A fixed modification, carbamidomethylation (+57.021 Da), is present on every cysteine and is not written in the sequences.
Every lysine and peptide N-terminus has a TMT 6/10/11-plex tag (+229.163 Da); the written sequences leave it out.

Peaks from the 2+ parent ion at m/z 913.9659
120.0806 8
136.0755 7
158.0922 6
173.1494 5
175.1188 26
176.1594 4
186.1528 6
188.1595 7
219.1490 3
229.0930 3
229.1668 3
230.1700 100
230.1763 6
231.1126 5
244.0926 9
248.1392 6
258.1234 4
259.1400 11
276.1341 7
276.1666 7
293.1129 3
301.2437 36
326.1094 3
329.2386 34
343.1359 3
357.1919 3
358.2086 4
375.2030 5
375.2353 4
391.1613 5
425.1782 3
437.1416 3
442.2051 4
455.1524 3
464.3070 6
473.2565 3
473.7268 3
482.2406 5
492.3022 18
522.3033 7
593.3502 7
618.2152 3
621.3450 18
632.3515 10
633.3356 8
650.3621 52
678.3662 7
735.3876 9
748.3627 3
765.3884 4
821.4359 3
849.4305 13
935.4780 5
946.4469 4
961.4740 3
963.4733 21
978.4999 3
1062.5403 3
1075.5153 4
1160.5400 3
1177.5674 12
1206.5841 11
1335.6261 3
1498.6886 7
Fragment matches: 230.17 intact tag, 650.36 y5, 301.24 a1, 329.24 b1, 175.12 y1, 963.47 b7, 492.30 b2, 621.35 b3, 849.43 b6, 1177.57 b9, 259.14 y2-NH3, 1206.58 y11, 632.35 y5-H2O, 735.39 b5, 244.09 internal-DQ, 633.34 y5-NH3, 120.08 imm(F), 678.37 b4, 276.13 internal-QF, 1498.69 y13, 136.08 imm(Y), 276.17 y2, 593.35 a3, 522.30 y4, 248.14 internal-QF-CO, 158.09 y1-NH3, 464.31 a2, 375.20 internal-QFV, 935.48 a7, 391.16 internal-DQF, 375.24 y3, 765.39 y6, 358.21 y3-NH3, 946.45 b7-NH3, 1075.52 y9-NH3, 293.11 internal-YE, 821.44 a6, 1062.54 b8, 1335.63 y12, 961.47 y8-NH3, 1160.54 b9-NH3, 748.36 y6-NH3, 978.50 y8, 229.09 internal-NN, 343.14 internal-GGNN
Proposed peptide: VYEGGNNVDQFVTR (near certain, 99%)
Calculated mass: 1825.9162 Da
Backbone bonds with an ion: 13 of 13
From protein: N-terminal EF-hand calcium-binding protein 2 (Necab2, F1LQY6)
Protein positions: 157-170
Observed mass: 1825.917 Da

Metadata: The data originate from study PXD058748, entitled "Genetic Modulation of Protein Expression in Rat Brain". Species sampled: Rattus norvegicus. Recorded for this sample: material: whole brain. Proteolysis was carried out with trypsin. How were the spectra acquired? On Orbitrap Fusion, using HCD.